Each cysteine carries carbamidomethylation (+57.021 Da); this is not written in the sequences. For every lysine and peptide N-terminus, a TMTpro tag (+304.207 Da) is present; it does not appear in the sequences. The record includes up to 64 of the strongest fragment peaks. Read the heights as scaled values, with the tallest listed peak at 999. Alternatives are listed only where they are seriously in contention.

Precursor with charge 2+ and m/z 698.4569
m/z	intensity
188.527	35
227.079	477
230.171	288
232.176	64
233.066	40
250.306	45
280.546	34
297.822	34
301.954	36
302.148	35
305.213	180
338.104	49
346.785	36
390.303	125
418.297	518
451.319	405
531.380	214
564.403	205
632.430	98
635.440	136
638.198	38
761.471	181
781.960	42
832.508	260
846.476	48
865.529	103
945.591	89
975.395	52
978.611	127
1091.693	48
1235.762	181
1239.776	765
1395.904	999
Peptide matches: {"ILTEAIK": "very likely", "LLTEAIK": "long shot"}
Elemental formula: C52[13C]14H116N10[15N]4O17 | Calculated monoisotopic mass: 1394.8994 Da | Precursor neutral mass: 1394.899 Da
Fragment matches (top candidate):
- 305.213: intact tag
- 390.303: a_1
- 418.297: b_1
- 451.319: y_1
- 531.380: b_2
- 564.403: y_2
- 632.430: b_3
- 635.440: y_3
- 761.471: b_4
- 832.508: b_5
- 865.529: y_5
- 945.591: b_6
- 978.611: y_6
- 1395.904: precursor

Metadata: Proteolytic enzyme: trypsin. Data acquired on Orbitrap Exploris 480. Fragment m/z values are singly charged equivalents where a charge could be assigned, and as recorded otherwise.